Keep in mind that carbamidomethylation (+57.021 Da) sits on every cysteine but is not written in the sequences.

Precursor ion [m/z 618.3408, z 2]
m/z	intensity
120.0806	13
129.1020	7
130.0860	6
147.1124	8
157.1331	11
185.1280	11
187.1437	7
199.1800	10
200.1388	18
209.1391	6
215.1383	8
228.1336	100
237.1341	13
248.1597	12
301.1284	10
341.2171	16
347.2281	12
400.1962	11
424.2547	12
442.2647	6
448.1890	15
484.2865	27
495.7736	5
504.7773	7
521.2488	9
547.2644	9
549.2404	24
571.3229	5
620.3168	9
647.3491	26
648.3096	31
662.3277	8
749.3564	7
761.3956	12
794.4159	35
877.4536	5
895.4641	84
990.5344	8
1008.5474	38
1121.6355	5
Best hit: [+43.0058]-ALLTFYHVTK
How sure: 99%
Modified residues: carbamylation on the N-terminus | Chemical formula: C59H90N14O15 | Calculated monoisotopic mass: 1234.6710 Da | Precursor error: -3.2 ppm | Bond coverage: 9 of 9 | Protein match: Importin-11 (IPO11, Q9UI26) | Protein's organism: Homo sapiens | Measured neutral mass: 1234.667 Da
Ion assignments: 120.0806 imm(F), 129.1020 y1-H2O, 130.0860 y1-NH3, 147.1124 y1, 187.1437 internal LT-CO, 200.1388 a2, 209.1391 internal HV-CO, 215.1383 internal LT, 228.1336 b2, 237.1341 internal HV, 248.1597 y2, 301.1284 internal YH, 341.2171 b3, 347.2281 y3, 400.1962 internal YHV, 424.2547 b4-H2O, 442.2647 b4, 484.2865 y4, 495.7736 y8-H2O 2+, 504.7773 y8 2+, 547.2644 internal FYHV, 549.2404 internal TFYH, 571.3229 b5-H2O, 647.3491 y5, 794.4159 y6, 877.4536 y7-H2O, 895.4641 y7, 990.5344 y8-H2O, 1008.5474 y8, 1121.6355 y9

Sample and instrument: The sample is from Homo sapiens. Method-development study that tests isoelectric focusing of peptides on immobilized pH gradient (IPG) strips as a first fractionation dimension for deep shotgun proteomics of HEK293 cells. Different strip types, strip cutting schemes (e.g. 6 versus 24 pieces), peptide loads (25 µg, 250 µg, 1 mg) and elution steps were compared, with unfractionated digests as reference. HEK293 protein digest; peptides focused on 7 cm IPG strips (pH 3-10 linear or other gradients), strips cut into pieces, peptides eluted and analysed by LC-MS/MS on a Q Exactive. Sample details: run type: fraction series; strain: HEK293; material: cells; dose: 1 mg peptide; fraction: 06. The proteins were cleaved with trypsin. Frag. method: HCD.